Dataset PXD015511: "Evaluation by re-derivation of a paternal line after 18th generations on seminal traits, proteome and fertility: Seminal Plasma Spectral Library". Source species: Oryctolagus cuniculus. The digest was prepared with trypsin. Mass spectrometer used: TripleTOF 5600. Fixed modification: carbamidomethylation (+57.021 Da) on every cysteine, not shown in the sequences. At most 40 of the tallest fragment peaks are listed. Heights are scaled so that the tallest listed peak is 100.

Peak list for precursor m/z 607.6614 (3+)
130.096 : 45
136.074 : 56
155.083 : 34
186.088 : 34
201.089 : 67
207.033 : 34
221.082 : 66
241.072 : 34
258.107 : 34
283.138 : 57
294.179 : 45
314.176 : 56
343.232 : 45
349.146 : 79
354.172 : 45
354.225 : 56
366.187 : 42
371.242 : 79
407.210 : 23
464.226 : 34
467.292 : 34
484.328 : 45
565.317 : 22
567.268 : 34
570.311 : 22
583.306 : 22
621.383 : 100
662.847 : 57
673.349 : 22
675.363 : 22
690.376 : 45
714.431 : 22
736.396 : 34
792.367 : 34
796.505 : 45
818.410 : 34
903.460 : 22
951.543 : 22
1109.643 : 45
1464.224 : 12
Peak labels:
371.242,y3 +PVR
484.328,y4 +I
621.383,y5 +H
736.396,y6 +D
951.543,y8 +SK
662.847,y12^2+
186.088,b2 +QG
283.138,b3 +P
467.292,y4-NH3
567.268,b6-NH3
Interpretation: QGPTISQGTSKDHIPVR 0.99
Calculated mass: 1819.9541 Da | Share of listed intensity explained: 30% | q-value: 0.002 | Protein: Uncharacterized protein (U3KPB9) | Protein positions: 301-317 | Stretches of unproven order: Q1-G2, T4-I5, S6-T9, S10-K11, P15-R17